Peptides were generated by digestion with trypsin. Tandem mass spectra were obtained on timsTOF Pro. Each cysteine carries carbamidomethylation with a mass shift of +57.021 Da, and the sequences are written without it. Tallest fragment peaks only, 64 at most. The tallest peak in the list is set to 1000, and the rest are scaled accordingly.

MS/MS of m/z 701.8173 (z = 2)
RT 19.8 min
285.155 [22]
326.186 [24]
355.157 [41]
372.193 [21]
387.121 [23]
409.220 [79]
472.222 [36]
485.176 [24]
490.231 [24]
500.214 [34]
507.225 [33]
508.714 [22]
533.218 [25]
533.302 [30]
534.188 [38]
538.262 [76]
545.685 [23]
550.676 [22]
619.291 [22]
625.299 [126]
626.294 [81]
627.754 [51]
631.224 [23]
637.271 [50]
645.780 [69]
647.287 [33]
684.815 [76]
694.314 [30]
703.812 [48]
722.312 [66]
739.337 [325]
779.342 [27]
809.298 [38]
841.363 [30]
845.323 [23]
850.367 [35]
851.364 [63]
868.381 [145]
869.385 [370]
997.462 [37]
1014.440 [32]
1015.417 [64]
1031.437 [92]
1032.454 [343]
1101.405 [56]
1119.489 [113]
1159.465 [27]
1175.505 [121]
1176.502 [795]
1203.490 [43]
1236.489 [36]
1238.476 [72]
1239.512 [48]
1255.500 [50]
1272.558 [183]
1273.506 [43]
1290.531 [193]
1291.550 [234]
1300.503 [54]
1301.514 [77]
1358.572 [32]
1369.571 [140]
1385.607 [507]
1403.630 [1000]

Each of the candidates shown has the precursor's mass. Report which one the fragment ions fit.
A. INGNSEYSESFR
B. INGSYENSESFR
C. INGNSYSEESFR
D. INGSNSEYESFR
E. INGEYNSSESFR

Answer B: INGSYENSESFR.

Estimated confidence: very high, 99%
Matched peaks:
| m/z | ion |
|---|---|
| 285.16 | b3 |
| 355.16 | b4-NH3 |
| 372.19 | b4 |
| 409.22 | y3 |
| 507.23 | y8-H2O^2 |
| 538.26 | y4 |
| 625.30 | y5 |
| 722.31 | y6-NH3 |
| 739.34 | y6 |
| 850.37 | y7-H2O |
| 851.36 | y7-NH3 |
| 868.38 | y7 |
| 1031.44 | y8 |
| 1175.51 | y10 |